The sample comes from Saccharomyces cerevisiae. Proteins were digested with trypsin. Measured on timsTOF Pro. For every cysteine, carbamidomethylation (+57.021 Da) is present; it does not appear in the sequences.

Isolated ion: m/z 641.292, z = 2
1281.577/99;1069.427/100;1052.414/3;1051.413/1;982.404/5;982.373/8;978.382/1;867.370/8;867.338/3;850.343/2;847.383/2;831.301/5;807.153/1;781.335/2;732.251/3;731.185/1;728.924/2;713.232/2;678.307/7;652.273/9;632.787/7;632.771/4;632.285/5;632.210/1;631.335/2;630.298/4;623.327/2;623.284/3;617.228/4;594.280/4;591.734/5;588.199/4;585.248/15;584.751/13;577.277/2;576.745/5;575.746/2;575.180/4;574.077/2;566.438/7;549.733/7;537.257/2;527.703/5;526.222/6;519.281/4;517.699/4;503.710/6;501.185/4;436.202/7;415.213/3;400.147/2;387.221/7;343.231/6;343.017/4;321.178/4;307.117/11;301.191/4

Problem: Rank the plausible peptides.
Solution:
1. LVSDSQTDDSSK [very high]

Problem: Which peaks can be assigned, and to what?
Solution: 321.178 y3; 387.221 a4; 415.213 b4; 436.202 y4; 526.222 y10-H2O++; 575.746 y11-H2O++; 584.751 y11++; 585.248 y11++ isotope; 630.298 b6; 632.285 precursor-H2O++; 632.787 precursor-NH3++; 652.273 y6; 850.343 y8-NH3; 867.370 y8; 982.404 y9; 1051.413 y10-H2O; 1052.414 y10-NH3; 1069.427 y10; 1281.577 precursor

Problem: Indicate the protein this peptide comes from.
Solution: Golgin IMH1 (IMH1, Q06704), residues 658 to 669.

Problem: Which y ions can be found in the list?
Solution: y3, y4, y6, y8, y9, y10 and y11.